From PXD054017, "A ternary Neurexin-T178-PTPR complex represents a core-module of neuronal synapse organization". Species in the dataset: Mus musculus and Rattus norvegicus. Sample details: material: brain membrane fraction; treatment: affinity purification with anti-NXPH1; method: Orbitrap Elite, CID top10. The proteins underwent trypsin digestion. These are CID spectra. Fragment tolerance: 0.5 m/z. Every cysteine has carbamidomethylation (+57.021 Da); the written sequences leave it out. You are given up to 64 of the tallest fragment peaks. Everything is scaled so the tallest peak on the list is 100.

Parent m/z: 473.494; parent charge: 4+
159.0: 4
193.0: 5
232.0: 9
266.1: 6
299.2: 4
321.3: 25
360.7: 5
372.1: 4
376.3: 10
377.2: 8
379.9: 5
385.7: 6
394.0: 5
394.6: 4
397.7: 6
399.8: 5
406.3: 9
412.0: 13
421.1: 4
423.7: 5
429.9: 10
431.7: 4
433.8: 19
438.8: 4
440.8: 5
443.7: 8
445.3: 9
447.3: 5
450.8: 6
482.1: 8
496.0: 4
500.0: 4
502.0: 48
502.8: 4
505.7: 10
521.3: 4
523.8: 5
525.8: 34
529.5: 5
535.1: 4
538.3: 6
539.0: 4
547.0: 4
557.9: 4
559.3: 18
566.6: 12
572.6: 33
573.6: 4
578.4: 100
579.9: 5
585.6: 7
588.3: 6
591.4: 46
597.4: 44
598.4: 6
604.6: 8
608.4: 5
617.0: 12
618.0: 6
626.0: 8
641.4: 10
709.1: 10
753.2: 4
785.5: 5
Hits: {"TGGTASPKHGRAEHQAASK": "high, 99%"}
Formula: C77H127N29O27
Theoretical neutral mass: 1889.9456 Da
Explained intensity: 47%
Bond coverage: 6 of 18
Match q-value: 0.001
From protein: Protein bassoon (Bsn, O88737)
Protein positions: 430-448
Residues whose order the peaks leave open: G3-A5, P7-E13, H14-Q15, A16-K19
Annotation:
- y(4), 376.3
- y(6), 641.4
- y(6)²⁺, 321.3
- y(13)²⁺, 709.1
- y(14)³⁺, 502.0
- y(17)³⁺, 578.4
- y(18)³⁺, 597.4
- b(13)²⁺, 626.0
- b(13)-H2O²⁺, 617.0
- b(11)²⁺ or y(15)³⁺, 525.8
- b(7) or y(17)-H2O³⁺, 572.6